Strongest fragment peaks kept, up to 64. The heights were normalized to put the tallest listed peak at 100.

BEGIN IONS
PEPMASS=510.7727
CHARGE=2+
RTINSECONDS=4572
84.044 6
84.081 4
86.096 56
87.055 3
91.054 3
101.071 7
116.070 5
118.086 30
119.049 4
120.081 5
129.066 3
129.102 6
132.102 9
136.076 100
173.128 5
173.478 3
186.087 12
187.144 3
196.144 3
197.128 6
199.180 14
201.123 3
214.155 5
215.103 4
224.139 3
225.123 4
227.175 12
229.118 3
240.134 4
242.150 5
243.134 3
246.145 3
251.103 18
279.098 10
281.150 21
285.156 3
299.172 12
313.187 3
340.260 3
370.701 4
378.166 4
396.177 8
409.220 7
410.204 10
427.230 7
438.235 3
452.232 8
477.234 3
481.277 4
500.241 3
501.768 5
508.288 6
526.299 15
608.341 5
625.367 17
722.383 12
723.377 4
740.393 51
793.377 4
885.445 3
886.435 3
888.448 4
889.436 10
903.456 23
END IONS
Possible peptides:
1. QLGQVVDYV (very strong, 99%)
Calculated monoisotopic mass: 1019.5288 Da; Error: +2.0 ppm; Matched intensity: 74%; Bond coverage: 7 of 8; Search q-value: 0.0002; Protein match: Ubiquitin carboxyl-terminal hydrolase 16 (USP16, Q9Y5T5); Residues: 130-138; Protein's organism: Homo sapiens
Explained peaks:
  118.086 y1
  281.150 y2
  396.177 y3
  242.150 b2
  299.172 b3
  427.230 b4
  526.299 b5
  625.367 b6
  740.393 b7
  903.456 b8
  378.166 y3-H2O
  477.234 y4-H2O
  224.139 b2-H2O
  225.123 b2-NH3
  409.220 b4-H2O
  410.204 b4-NH3
  508.288 b5-H2O
  608.341 b6-NH3
  885.445 b8-H2O
  886.435 b8-NH3
  101.071 a1
  214.155 a2
  501.768 precursor-H2O²⁺
  186.087 int GQ
  215.103 int VD
  251.103 int DY-CO
  279.098 int DY
  285.156 int GQV
  84.044 immonium Q-NH3
  86.096 immonium L/I
  136.076 immonium Y

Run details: Organism of origin: Homo sapiens. Sample conditions: run type: fraction series; strain: SK-N-MC expressing HLA-A*02:01; material: cells; health: Ewing sarcoma; treatment: interferon gamma; dose: 100 IU/mL; time: 24 h; extract: HLA class I peptides (bb7.2 immunoprecipitation); fraction: 1. No protease step here; the peptides were measured undigested. Instrument = Orbitrap Fusion; fragmentation = HCD.